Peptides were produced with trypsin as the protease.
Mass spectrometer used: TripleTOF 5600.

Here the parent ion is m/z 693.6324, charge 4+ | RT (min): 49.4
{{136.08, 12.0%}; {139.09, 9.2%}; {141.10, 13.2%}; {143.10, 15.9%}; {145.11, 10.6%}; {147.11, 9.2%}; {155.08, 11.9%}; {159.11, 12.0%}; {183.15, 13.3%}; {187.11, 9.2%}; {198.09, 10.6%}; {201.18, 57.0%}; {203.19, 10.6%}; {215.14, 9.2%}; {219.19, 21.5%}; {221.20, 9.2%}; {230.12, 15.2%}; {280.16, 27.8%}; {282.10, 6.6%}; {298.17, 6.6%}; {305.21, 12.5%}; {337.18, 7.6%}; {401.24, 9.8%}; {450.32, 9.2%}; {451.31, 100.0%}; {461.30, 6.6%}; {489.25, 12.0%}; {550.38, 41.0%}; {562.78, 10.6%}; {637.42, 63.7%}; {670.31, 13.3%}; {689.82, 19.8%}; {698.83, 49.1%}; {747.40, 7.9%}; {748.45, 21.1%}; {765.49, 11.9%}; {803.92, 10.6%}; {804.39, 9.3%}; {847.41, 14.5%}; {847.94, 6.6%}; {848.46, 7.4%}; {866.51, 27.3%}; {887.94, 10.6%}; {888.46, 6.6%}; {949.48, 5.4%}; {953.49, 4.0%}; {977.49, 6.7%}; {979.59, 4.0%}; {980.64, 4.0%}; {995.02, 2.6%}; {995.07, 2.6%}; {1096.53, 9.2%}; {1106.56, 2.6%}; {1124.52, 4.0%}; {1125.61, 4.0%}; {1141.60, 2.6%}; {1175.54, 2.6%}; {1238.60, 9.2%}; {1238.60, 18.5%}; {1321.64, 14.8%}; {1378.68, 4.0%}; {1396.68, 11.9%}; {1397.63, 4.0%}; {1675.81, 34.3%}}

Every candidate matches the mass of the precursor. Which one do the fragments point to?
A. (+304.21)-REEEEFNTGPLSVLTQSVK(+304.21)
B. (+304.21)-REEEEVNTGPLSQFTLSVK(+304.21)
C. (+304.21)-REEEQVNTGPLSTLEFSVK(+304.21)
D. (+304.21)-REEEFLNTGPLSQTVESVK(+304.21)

A fits best.

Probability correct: 99%
Annotation: 451.31 -> y1; 637.42 -> y3; 698.83 -> b9^2+; 550.38 -> y2; 1675.81 -> b12-18; 866.51 -> y5; 748.45 -> y4-17; 689.82 -> b9-18^2+; 1321.64 -> b8-18; 847.41 -> b12^2+; 670.31 -> b8^2+; 305.21 -> tag ion; 489.25 -> b5^2+; 1396.68 -> b9; 155.08 -> int(GP); 803.92 -> b11^2+; 887.94 -> b13-18^2+; 562.78 -> b6^2+; 401.24 -> int(SVLT); 1238.60 -> b7; 977.49 -> b5; 949.48 -> a5; 953.49 -> b14^2+; 979.59 -> y6; 1378.68 -> b9-18; 995.02 -> b15-18^2+; 1106.56 -> b6-18